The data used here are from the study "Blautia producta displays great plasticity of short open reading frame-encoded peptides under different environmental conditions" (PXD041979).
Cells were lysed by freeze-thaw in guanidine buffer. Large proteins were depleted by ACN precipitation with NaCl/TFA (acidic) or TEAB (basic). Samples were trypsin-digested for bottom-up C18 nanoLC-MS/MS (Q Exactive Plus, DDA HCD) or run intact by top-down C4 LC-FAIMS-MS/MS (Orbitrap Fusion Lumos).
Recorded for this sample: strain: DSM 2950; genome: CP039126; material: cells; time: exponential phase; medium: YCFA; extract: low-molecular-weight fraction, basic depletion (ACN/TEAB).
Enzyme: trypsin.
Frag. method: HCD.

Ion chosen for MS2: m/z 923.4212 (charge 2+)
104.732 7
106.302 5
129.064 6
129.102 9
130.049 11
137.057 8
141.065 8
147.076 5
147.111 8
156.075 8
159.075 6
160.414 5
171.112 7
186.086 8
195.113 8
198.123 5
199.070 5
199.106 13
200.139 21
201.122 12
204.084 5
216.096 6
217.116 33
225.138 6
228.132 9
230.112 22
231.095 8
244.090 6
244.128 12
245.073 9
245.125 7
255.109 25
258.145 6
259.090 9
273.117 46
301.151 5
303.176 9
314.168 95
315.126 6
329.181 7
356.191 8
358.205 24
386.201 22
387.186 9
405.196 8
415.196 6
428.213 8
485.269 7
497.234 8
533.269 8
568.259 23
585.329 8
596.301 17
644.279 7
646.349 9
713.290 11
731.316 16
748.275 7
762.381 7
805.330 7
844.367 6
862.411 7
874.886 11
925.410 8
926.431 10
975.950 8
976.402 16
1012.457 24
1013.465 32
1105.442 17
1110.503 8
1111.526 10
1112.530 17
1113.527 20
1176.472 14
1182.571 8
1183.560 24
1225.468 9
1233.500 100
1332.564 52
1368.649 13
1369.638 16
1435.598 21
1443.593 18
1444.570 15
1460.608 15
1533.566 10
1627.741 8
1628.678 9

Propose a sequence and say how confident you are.
1. GTNIQVGAENMYYEEK [0.99]

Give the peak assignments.
y1-H2O 129.102
b2-H2O 141.065
y1 147.111
b2 159.075
int VGA 228.132
a3 245.125
b3-H2O 255.109
y2-H2O 258.145
b3 273.117
int AEN 315.126
int TNI 329.181
int NIQ 356.191
a4 358.205
b4 386.201
y3-H2O 387.186
y3 405.196
b5-NH3 497.234
y4 568.259
b6-NH3 596.301
y5 731.316
y14++ 844.367
y7 976.402
y8 1105.442
y9 1176.472
y10 1233.500
y11 1332.564
y12-NH3 1443.593
y12 1460.608

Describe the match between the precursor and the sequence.
Against the calculated m/z of 923.4198, the error is +1.5 ppm.

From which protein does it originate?
Triosephosphate isomerase (tpiA, A0ABX6JJT1), residues 56 to 71.

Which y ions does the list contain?
y1, y3, y4, y5, y7, y8, y9, y10, y11, y12 and y14.

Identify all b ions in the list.
b2, b3 and b4.